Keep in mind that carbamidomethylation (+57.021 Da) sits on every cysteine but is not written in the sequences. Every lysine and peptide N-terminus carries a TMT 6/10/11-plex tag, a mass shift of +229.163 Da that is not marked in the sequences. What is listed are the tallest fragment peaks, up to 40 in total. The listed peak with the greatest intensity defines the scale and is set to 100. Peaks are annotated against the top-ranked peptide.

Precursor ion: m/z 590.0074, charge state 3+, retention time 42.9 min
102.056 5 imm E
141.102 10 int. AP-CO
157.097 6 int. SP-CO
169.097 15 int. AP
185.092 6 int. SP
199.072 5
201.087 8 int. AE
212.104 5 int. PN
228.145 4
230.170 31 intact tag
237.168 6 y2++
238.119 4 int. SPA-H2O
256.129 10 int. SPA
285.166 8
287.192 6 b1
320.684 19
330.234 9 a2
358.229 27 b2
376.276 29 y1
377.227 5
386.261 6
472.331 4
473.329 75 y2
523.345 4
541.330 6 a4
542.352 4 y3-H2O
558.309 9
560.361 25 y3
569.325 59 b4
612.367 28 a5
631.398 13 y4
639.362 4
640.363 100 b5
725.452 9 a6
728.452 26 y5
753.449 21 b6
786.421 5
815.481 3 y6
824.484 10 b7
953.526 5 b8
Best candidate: GAPNALAESPASPK (confidence 0.99)
Monoisotopic mass: 1766.9932 Da | Intensity explained: 88% | Cleavages seen: 12 of 13 | Measured neutral mass: 1767.000 Da

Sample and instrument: The origin of the sample is Mus musculus. Protein cleavage by trypsin. Which instrument? Q Exactive HF.